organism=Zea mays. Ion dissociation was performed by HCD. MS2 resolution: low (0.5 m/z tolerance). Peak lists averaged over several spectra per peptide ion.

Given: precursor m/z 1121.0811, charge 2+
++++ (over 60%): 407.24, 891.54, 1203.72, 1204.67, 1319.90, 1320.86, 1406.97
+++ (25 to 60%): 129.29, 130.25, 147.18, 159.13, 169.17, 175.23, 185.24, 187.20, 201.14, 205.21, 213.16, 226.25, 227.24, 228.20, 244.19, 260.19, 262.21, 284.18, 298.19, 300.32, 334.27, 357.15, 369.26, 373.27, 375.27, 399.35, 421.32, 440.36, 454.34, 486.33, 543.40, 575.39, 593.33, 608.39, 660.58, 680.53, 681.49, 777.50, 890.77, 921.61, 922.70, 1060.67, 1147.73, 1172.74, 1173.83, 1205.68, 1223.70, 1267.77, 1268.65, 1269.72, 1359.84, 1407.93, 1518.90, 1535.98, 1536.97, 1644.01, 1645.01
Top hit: SVFGSDIESPWDQIHGLILK
Probability: 0.99
Explained intensity: 40% | Residues whose order the peaks leave open: S1-V2, G4-D6, P10-D12, Q13-I14
Peak labels:
1319.90	y(11)
1320.86	y(11) 13C
1406.97	y(12)
543.40	y(5)
680.53	y(6)
1535.98	y(13)
921.61	y(8)
1407.93	y(12) 13C
260.19	y(2)
1536.97	y(13) 13C
129.29	y(1)-H2O
373.27	y(3) or b(4)-H2O
169.17	b(2)-H2O
147.18	y(1)
922.70	y(8) 13C
593.33	b(6)
660.58	y(11)++
187.20	b(2)
575.39	b(6)-H2O
681.49	y(6) 13C
1518.90	y(13)-NH3
486.33	y(4)
334.27	b(3)